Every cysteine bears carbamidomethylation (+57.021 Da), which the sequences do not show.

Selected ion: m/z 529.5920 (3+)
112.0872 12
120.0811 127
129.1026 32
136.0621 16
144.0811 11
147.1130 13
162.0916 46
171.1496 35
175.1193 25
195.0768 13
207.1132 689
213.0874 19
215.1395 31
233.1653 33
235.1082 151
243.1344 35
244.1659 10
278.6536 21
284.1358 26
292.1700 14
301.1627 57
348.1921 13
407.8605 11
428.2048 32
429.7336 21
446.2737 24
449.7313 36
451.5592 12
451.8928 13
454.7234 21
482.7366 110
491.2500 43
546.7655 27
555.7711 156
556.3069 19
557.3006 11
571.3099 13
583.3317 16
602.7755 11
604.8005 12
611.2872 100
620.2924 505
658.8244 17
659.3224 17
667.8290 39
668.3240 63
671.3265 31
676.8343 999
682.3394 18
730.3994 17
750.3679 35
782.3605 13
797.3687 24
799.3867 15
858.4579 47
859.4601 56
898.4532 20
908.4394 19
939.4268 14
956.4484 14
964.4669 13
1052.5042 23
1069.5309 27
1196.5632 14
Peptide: not identified
Observed mass: 1585.754 Da

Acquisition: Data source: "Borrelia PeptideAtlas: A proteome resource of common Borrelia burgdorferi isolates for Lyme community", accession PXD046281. Biological source: Borreliella burgdorferi. Recorded for this sample: run type: fraction series; strain: B31-5A4; extract: total proteome, high pH reversed-phase fractionation; fraction: fraction 3.